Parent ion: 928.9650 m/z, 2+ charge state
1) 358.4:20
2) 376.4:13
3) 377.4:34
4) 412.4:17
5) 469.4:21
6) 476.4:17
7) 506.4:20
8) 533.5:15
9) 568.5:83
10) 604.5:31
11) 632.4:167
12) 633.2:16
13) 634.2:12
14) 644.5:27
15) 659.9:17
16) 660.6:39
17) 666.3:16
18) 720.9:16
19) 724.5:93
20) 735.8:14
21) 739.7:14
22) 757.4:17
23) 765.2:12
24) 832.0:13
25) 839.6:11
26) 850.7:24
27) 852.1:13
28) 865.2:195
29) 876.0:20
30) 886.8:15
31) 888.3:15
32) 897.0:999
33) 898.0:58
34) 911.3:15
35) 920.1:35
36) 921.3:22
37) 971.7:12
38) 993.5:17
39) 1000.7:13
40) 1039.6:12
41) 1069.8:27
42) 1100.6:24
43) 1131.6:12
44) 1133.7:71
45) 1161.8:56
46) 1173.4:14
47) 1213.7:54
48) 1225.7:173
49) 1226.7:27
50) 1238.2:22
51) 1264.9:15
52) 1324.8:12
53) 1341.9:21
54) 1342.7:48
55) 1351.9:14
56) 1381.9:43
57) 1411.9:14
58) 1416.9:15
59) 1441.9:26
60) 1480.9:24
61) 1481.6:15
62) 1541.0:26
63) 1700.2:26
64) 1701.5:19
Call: [TMT6plex]-M[Oxidation]VGVPAAFDMM[Oxidation]LTGR
Probability: 0.80
Also possible: [TMT6plex]-M[Oxidation]VGVPAAFDM[Oxidation]MLTGR, 0.20
Too few site-determining ions to place the modification firmly.
Source protein: Trifunctional enzyme subunit alpha, mitochondrial (Hadha, Q8BMS1)
Identified fragments (top candidate):
y6: 724.5
y11: 1225.7
y13: 1381.9
y14: 1480.9
b1: 377.4
b4: 632.4
b9: 1133.7
a4: 604.5
precursor-H2O^2: 920.1
y11 isotope: 1226.7

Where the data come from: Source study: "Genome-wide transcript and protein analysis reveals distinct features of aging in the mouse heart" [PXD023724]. The sample derives from Mus musculus. Recorded for this sample: strain: Diversity Outbred; material: heart; mixed in run: 10 mice of ages 6, 12 and 18 months, both sexes. Proteins were proteolysed with trypsin. Note that the data were acquired on Orbitrap Fusion with CID fragmentation. Fragment tolerance: 0.5 m/z.